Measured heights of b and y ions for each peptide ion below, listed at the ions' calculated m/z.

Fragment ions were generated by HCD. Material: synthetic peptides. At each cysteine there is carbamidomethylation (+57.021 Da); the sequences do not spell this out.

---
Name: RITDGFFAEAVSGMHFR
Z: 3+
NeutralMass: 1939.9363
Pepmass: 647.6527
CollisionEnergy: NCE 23
masses: [367.674, 419.216, 454.735, 519.256, 554.775, 604.309, 690.357, 734.340, 833.409, 837.425, 904.446, 908.462, 1033.488, 1108.542]
heights: [29, 29, 29, 86, 57, 29, 43, 100, 57, 43, 43, 29, 29, 43]
ann: ["y6++", "b7++", "b8++", "b9++", "b10++", "b11++", "b6+", "y6+", "y7+", "b7+", "y8+", "b8+", "y9+", "b10+"]

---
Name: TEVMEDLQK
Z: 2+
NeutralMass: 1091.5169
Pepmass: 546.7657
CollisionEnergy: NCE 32
masses: [147.113, 231.098, 275.171, 330.166, 382.186, 388.255, 461.206, 503.282, 632.325, 763.365, 862.434, 991.477]
heights: [7, 100, 12, 13, 3, 12, 4, 16, 28, 62, 79, 4]
ann: ["y1+", "b2+", "y2+", "b3+", "y6++", "y3+", "b4+", "y4+", "y5+", "y6+", "y7+", "y8+"]

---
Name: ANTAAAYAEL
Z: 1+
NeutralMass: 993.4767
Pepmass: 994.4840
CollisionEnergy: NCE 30
masses: [186.087, 261.145, 287.135, 358.172, 429.209, 495.245, 500.246, 663.310]
heights: [18, 19, 77, 76, 100, 17, 85, 62]
ann: ["b2+", "y2+", "b3+", "b4+", "b5+", "y4+", "b6+", "b7+"]

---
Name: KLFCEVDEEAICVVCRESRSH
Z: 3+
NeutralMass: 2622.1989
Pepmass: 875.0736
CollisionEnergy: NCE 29
masses: [156.077, 242.186, 243.109, 389.255, 486.242, 549.285, 645.296, 678.328, 737.356, 777.396, 801.877, 866.399, 892.423, 923.912, 973.446, 1037.968, 1069.489, 1117.983, 1191.517, 1248.059]
heights: [42, 19, 3, 14, 15, 6, 5, 8, 17, 8, 17, 59, 11, 56, 49, 58, 6, 67, 100, 37]
ann: ["y1+", "b2+", "y2+", "b3+", "y4+", "b4+", "y10++", "b5+", "y12++", "b6+", "y13++", "y14++", "b7+", "y15++", "y16++", "y17++", "b17++", "y18++", "y19++", "y20++"]

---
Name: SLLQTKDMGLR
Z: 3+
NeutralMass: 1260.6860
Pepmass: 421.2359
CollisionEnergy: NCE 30
masses: [175.119, 201.123, 288.203, 314.207, 345.224, 360.197, 410.721, 474.750, 476.265, 531.292, 587.834, 591.292, 719.387, 786.436, 820.435, 948.493]
heights: [20, 40, 3, 2, 19, 7, 22, 19, 50, 100, 9, 59, 30, 2, 91, 8]
ann: ["y1+", "b2+", "y2+", "b3+", "y3+", "y6++", "y7++", "y8++", "y4+", "y9++", "y10++", "y5+", "y6+", "b7+", "y7+", "y8+"]

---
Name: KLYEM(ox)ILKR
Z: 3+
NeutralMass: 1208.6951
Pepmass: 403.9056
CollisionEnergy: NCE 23
masses: [175.119, 208.653, 242.186, 265.195, 303.214, 338.712, 341.167, 403.234, 416.298, 484.765, 529.382, 534.292, 541.307, 676.417, 681.328, 794.412, 805.460]
heights: [5, 2, 3, 1, 8, 6, 4, 10, 18, 75, 6, 4, 100, 3, 4, 2, 4]
ann: ["y1+", "y3++", "b2+", "y4++", "y2+", "y5++", "b5++", "y6++", "y3+", "y7++", "y4+", "b4+", "y8++", "y5+", "b5+", "b6+", "y6+"]

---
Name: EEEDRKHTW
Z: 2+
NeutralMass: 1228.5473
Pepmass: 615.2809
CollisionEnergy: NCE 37
masses: [205.097, 259.092, 306.145, 364.204, 443.204, 513.236, 659.263, 787.358, 842.427, 924.417, 971.469, 1025.465]
heights: [62, 29, 100, 18, 25, 54, 29, 81, 31, 44, 42, 18]
ann: ["y1+", "b2+", "y2+", "y5++", "y3+", "b8++", "b5+", "b6+", "y6+", "b7+", "y7+", "b8+"]

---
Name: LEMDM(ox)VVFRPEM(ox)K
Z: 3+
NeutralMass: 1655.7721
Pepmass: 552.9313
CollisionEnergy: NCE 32
masses: [147.113, 243.134, 294.148, 461.744, 511.279, 520.244, 584.796, 642.310, 676.345, 707.830, 772.351, 823.413, 922.482, 1021.550]
heights: [30, 100, 13, 2, 7, 13, 14, 30, 42, 43, 18, 34, 29, 18]
ann: ["y1+", "b2+", "y2+", "y7++", "y8++", "y4+", "y9++", "y10++", "y5+", "y11++", "y12++", "y6+", "y7+", "y8+"]

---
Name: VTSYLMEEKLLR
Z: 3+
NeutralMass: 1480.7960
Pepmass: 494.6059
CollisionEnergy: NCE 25
masses: [175.119, 201.123, 288.203, 401.287, 459.758, 516.299, 529.382, 597.831, 641.347, 658.425, 691.871, 787.467, 918.508, 1031.592]
heights: [2, 17, 1, 3, 5, 14, 2, 12, 100, 3, 60, 6, 8, 4]
ann: ["y1+", "b2+", "y2+", "y3+", "y7++", "y8++", "y4+", "y9++", "y10++", "y5+", "y11++", "y6+", "y7+", "y8+"]

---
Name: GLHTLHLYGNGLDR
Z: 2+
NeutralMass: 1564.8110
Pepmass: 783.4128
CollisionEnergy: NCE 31
masses: [175.119, 308.172, 409.219, 460.251, 522.303, 522.765, 574.294, 579.307, 582.301, 629.831, 631.316, 659.362, 698.360, 754.902, 772.446, 794.379, 907.463, 935.510, 1044.522, 1157.606, 1258.654, 1391.707, 1395.713]
heights: [28, 43, 35, 5, 15, 9, 3, 2, 2, 6, 24, 16, 36, 3, 14, 53, 54, 6, 100, 44, 42, 5, 2]
ann: ["y1+", "b3+", "b4+", "y4+", "b5+", "y9++", "y5+", "y10++", "b11++", "y11++", "y6+", "b6+", "y12++", "y13++", "b7+", "y7+", "y8+", "b8+", "y9+", "y10+", "y11+", "b13+", "y12+"]

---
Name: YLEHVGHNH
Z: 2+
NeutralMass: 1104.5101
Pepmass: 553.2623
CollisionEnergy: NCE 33
masses: [156.077, 270.120, 277.155, 350.667, 464.200, 471.731, 563.268, 642.325, 700.327, 829.370, 950.448]
heights: [100, 23, 43, 38, 52, 26, 40, 22, 54, 36, 26]
ann: ["y1+", "y2+", "b2+", "y6++", "y4+", "y8++", "y5+", "b5+", "y6+", "y7+", "b8+"]

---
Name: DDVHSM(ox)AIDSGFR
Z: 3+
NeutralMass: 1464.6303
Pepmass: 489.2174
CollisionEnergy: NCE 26
masses: [175.119, 231.061, 351.132, 379.209, 386.650, 466.241, 467.188, 554.221, 568.761, 581.268, 618.296, 694.352, 701.256, 765.389, 772.293, 885.377]
heights: [4, 3, 9, 11, 10, 33, 1, 3, 3, 100, 5, 6, 16, 3, 61, 4]
ann: ["y1+", "b2+", "b6++", "y3+", "b7++", "y4+", "b4+", "b5+", "y10++", "y5+", "y11++", "y6+", "b6+", "y7+", "b7+", "b8+"]